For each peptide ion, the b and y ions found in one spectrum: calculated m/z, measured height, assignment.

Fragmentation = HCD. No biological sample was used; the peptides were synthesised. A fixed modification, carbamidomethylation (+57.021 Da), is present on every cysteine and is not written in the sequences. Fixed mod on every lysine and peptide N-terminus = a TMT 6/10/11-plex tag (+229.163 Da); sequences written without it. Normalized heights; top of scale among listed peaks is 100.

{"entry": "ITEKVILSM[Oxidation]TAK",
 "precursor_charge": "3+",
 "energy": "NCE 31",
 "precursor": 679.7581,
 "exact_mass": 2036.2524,
 "msms": [[343.254, 18.0, "b1"], [348.202, 2.0, "y4^2+"], [376.276, 18.0, "y1"], [391.718, 2.0, "y5^2+"], [444.302, 4.0, "b2"], [447.313, 29.0, "y2"], [448.260, 2.0, "y6^2+"], [465.805, 15.0, "b4^2+"], [515.339, 51.0, "b5^2+"], [548.361, 24.0, "y3"], [571.881, 100.0, "b6^2+"], [573.345, 9.0, "b3"], [628.423, 81.0, "b7^2+"], [671.939, 37.0, "b8^2+"], [695.396, 9.0, "y4"], [732.965, 6.0, "y9^2+"], [745.457, 13.0, "b9^2+"], [782.428, 26.0, "y5"], [795.981, 11.0, "b10^2+"], [831.499, 33.0, "b11^2+"], [848.010, 24.0, "y11^2+"], [895.512, 25.0, "y6"], [930.602, 3.0, "b4"], [1008.596, 8.0, "y7"], [1029.671, 4.0, "b5"], [1107.665, 2.0, "y8"], [1142.755, 4.0, "b6"], [1255.839, 5.0, "b7"]]}

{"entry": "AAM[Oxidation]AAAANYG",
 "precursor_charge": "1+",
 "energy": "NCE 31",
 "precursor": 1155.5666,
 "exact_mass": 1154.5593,
 "msms": [[301.207, 59.3, "b1"], [353.146, 3.4, "y3"], [372.244, 81.3, "b2"], [519.280, 52.5, "b3"], [566.257, 3.4, "y6"], [590.317, 61.0, "b4"], [661.354, 100.0, "b5"], [732.391, 93.2, "b6"], [803.428, 59.3, "b7"], [917.471, 50.8, "b8"], [1080.535, 18.6, "b9"]]}

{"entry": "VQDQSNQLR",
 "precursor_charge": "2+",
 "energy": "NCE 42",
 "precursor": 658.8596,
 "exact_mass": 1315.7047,
 "msms": [[175.119, 100.0, "y1"], [288.203, 21.0, "y2"], [329.239, 55.0, "b1"], [416.262, 9.0, "y3"], [457.297, 34.0, "b2"], [530.305, 8.0, "y4"], [572.324, 87.0, "b3"], [617.337, 14.0, "y5"], [700.383, 36.0, "b4"], [745.395, 95.0, "y6"], [787.415, 26.0, "b5"], [860.422, 10.0, "y7"], [901.458, 30.0, "b6"], [988.481, 38.0, "y8"], [1029.516, 12.0, "b7"], [1142.600, 15.0, "b8"]]}

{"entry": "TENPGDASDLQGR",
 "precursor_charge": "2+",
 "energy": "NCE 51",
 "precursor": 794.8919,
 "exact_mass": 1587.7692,
 "msms": [[175.119, 86.0, "y1"], [232.140, 33.0, "y2"], [331.218, 74.0, "b1"], [360.199, 19.0, "y3"], [460.260, 86.0, "b2"], [473.283, 100.0, "y4"], [574.303, 91.0, "b3"], [588.310, 7.0, "y5"], [671.356, 4.0, "b4"], [675.342, 4.0, "y6"], [728.378, 10.0, "b5"], [746.379, 29.0, "y7"], [843.405, 29.0, "b6"], [861.406, 2.0, "y8"], [914.442, 2.0, "b7"], [918.428, 3.0, "y9"], [1015.480, 5.0, "y10"], [1116.501, 4.0, "b9"]]}

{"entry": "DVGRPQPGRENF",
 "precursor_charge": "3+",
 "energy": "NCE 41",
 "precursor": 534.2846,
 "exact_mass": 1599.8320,
 "msms": [[166.086, 21.7, "y1"], [280.129, 6.5, "y2"], [329.198, 95.7, "b4^2+"], [345.197, 78.3, "b1"], [360.177, 4.3, "y6^2+"], [377.724, 6.5, "b5^2+"], [441.753, 73.9, "b6^2+"], [490.280, 4.3, "b7^2+"], [501.287, 52.2, "b3"], [518.790, 43.5, "b8^2+"], [579.294, 6.5, "y10^2+"], [622.294, 10.9, "y5"], [628.828, 73.9, "y11^2+"], [719.347, 100.0, "y6"], [754.441, 4.3, "b5"], [847.406, 4.3, "y7"], [944.458, 56.5, "y8"]]}

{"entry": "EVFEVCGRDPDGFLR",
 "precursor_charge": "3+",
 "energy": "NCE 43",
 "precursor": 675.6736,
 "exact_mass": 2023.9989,
 "msms": [[175.119, 94.0, "y1"], [288.203, 9.0, "y2"], [304.164, 2.0, "y5^2+"], [352.690, 2.0, "y6^2+"], [359.213, 59.0, "b1"], [458.281, 48.0, "b2"], [492.293, 100.0, "y4"], [516.765, 2.0, "y9^2+"], [603.811, 4.0, "b8^2+"], [605.350, 33.0, "b3"], [607.320, 5.0, "y5"], [646.314, 3.0, "y11^2+"], [661.324, 11.0, "b9^2+"], [704.373, 60.0, "y6"], [709.850, 1.0, "b10^2+"], [734.392, 41.0, "b4"], [767.364, 9.0, "b11^2+"], [795.875, 5.0, "b12^2+"], [819.400, 3.0, "y7"], [833.461, 8.0, "b5"], [869.409, 1.0, "b13^2+"], [993.491, 1.0, "b6"], [1050.513, 2.0, "b7"]]}